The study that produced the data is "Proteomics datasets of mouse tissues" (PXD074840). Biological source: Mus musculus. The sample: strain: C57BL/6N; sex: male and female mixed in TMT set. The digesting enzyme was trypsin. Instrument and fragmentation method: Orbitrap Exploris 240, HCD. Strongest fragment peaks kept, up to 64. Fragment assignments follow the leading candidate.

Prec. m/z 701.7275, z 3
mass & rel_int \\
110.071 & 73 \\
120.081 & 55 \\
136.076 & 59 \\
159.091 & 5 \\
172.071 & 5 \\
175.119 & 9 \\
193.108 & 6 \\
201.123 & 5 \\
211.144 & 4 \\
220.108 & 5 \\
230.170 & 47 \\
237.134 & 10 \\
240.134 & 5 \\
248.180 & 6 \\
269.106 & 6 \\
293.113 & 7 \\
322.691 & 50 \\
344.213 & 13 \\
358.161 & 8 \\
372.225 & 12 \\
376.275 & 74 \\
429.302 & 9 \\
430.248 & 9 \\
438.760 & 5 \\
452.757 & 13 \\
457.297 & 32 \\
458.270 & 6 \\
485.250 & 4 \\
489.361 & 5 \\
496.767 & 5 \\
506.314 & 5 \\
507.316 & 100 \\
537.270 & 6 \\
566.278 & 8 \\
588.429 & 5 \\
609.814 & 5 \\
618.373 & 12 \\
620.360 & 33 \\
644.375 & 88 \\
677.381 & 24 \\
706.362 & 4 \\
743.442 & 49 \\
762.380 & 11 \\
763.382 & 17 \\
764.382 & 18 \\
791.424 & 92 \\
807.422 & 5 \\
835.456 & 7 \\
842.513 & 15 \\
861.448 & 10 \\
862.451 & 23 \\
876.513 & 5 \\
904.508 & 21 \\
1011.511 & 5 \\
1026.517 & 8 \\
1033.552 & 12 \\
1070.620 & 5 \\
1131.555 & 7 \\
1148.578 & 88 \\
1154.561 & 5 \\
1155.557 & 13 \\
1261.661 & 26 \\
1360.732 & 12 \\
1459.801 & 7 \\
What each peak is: 376.275 y_1, 507.316 y_2, 644.375 y_3, 322.691 y_3^2, 743.442 y_4, 372.225 y_4^2, 842.513 y_5, 1070.620 y_7, 344.213 b_1, 457.297 b_2, 620.360 b_3, 677.381 b_4, 791.424 b_5, 904.508 b_6, 1033.552 b_7, 1148.578 b_8, 1261.661 b_9, 1360.732 b_10, 1459.801 b_11, 1131.555 b_8-NH3, 429.302 a_2, 876.513 a_6, 172.071 int GN, 237.134 int VH, 269.106 int HM, 358.161 int IED, 110.071 Imm-H, 136.076 Imm-Y, 230.170 intact tag
Putative peptide: [+229.1629]-NIYGNIEDLVVHMK[+229.1629] 0.99
Modifications: a TMT 6/10/11-plex tag on the N-terminus and a TMT 6/10/11-plex tag on K14; Share of listed intensity explained: 75%; Bonds covered: 13 of 13; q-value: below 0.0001; Protein: Alkyldihydroxyacetonephosphate synthase, peroxisomal (Agps, Q8C0I1); Residues: 311-324; Neutral mass: 2102.161 Da